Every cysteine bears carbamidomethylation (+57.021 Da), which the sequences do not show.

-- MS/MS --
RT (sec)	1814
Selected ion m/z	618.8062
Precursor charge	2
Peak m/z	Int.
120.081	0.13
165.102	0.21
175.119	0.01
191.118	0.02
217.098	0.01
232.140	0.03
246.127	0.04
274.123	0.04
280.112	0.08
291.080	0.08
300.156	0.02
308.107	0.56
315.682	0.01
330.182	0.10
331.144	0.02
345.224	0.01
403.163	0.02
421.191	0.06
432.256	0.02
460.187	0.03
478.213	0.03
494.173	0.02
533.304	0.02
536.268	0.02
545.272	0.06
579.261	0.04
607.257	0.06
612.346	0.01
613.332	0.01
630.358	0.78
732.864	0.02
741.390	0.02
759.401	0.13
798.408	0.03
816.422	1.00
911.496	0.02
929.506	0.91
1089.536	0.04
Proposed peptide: FCIGEPTSLGR
P(correct): 99%
Lower-ranked matches: n/a
Calculated mass: 1235.5969 Da
Mass error: +0.8 ppm
Bond coverage: 10 of 10
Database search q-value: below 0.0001
Source protein: Uncharacterized protein (FEAC_07730, A0A0D8FWN4)
Residues: 29-39
Organism: Ferrimicrobium acidiphilum
Measured neutral mass: 1235.598 Da
Order taken from the database: none
Peak annotations:
m/z 120.081: imm. F
m/z 175.119: y1
m/z 232.140: y2
m/z 246.127: int(CI-CO)
m/z 274.123: int(CI)
m/z 280.112: a2
m/z 300.156: int(IGE)
m/z 308.107: b2
m/z 315.682: y6^2
m/z 331.144: int(CIG)
m/z 345.224: y3
m/z 421.191: b3
m/z 432.256: y4
m/z 460.187: int(CIGE)
m/z 478.213: b4
m/z 533.304: y5
m/z 536.268: y10-H2O^2
m/z 545.272: y10^2
m/z 579.261: a5
m/z 607.257: b5
m/z 612.346: y6-H2O
m/z 613.332: y6-NH3
m/z 630.358: y6
m/z 741.390: y7-H2O
m/z 759.401: y7
m/z 798.408: y8-H2O
m/z 816.422: y8
m/z 911.496: y9-H2O
m/z 929.506: y9
m/z 1089.536: y10

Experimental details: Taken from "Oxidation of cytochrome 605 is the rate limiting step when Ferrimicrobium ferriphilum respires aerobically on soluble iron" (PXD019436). Material from Ferrimicrobium acidiphilum DSM 19497 was analysed. Sample conditions: strain: DSM 19497; material: cells. Protease used: trypsin. The instrument was Orbitrap Fusion, and the fragmentation method was HCD.